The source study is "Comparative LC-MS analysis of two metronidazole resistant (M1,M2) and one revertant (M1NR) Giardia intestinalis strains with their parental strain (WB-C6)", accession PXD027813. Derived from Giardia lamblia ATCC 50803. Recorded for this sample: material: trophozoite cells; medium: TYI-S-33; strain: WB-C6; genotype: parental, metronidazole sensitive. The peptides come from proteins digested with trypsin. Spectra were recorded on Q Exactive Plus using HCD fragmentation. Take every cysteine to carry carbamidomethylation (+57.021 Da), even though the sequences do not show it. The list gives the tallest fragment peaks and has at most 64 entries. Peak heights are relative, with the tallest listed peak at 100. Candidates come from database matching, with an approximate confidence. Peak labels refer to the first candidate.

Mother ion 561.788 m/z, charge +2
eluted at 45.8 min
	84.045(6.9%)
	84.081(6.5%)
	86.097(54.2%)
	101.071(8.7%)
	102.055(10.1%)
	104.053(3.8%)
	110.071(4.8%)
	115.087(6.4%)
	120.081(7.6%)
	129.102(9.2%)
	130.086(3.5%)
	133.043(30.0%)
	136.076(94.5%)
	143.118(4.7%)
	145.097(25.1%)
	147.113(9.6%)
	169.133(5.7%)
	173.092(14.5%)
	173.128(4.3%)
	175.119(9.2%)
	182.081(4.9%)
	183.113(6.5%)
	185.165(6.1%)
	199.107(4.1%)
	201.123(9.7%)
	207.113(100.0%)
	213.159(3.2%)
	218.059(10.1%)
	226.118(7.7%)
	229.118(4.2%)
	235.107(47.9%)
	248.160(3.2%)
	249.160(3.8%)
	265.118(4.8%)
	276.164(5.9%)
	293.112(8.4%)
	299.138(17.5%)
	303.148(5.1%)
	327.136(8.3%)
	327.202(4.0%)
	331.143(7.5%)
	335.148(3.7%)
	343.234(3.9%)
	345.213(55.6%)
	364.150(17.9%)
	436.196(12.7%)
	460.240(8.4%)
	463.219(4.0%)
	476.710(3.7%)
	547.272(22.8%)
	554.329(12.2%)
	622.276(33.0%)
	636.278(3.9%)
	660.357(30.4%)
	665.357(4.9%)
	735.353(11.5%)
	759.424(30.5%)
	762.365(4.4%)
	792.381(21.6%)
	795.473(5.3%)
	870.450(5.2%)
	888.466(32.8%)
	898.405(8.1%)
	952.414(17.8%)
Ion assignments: y1 147.113; y2 248.160; y3 345.213; y4 460.240; y5 547.272; y6 660.357; y7 759.424; y8 888.466; b2 235.107; b3 364.150; b4 463.219; y1-H2O 129.102; y1-NH3 130.086; y3-H2O 327.202; y8-H2O 870.450; a2 207.113; LS-CO internal 173.128; LS-H2O internal 183.113; VL-CO internal 185.165; PT internal 199.107; LS internal 201.123; VL internal 213.159; EV internal 229.118; YE-CO internal 265.118; YE internal 293.112; immonium E-H2O 84.045; immonium K-NH3 84.081; immonium L/I 86.097; immonium E 102.055; immonium Y 136.076
Best match: AYEVLSDPTK
How sure: 0.99
Molecular formula: C50H79N11O18 | Monoisotopic mass: 1121.5605 Da | Backbone bonds with an ion: 8 of 9 | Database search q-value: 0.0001 | Protein match: Chaperone protein DnaJ subfamily A (GL50803_009808, A8BQU9) | Organism: Giardia intestinalis | Neutral mass: 1121.561 Da | Order taken from the database: A1-Y2
Another precursor seems to contribute: TACGIWTCR (2+, m/z 562.75): b2 173.092; y1 175.119; y2 335.148; y3 436.196; y4 622.276; y6 792.381; y7 952.414